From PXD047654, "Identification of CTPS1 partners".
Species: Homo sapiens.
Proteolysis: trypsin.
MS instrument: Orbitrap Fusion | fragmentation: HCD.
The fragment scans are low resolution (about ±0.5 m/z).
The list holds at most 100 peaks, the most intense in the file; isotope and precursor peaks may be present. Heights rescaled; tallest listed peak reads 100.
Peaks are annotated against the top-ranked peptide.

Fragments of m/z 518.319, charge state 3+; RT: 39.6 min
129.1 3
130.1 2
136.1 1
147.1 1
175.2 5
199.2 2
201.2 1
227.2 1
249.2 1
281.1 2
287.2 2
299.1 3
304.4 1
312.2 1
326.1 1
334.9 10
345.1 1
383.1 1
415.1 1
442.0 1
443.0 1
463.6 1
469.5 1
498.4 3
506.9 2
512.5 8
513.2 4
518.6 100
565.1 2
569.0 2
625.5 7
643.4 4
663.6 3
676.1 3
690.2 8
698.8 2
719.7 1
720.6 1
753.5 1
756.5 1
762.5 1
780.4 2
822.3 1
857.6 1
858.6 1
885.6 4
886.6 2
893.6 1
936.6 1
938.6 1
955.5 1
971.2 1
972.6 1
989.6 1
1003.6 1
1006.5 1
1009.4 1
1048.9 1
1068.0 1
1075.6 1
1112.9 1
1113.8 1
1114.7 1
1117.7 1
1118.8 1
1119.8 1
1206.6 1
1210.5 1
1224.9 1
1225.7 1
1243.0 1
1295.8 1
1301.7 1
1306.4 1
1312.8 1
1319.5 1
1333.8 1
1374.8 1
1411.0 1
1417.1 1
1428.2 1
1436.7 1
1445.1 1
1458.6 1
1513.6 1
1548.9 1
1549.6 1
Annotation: y1 = 175.2 | y2 = 312.2 | y5++ = 334.9 | y9++ = 569.0 | y10++ = 625.5 | y11+++ = 469.5 | b5 = 643.4 | b6 = 756.5 | b7 = 885.6 | b8 = 972.6 | b9++ = 565.1 | b11++ = 690.2 | y6-NH3 = 780.4 | y7-NH3 = 893.6 | y8-NH3 = 1006.5 | b2-NH3 = 287.2 | b7 isotope = 886.6
Best candidate: FRLILIESRIHR
How sure: near certain, 99%
Not ruled out: none close
Elemental formula: C71H121N23O16
Share of listed intensity explained: 24%
Bond coverage: 10 of 11
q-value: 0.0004
Source protein: Small ribosomal subunit protein uS15 (RPS13, P62277)
Protein's organism: Homo sapiens
Measured neutral mass: 1551.935 Da
Order not shown by the fragments: none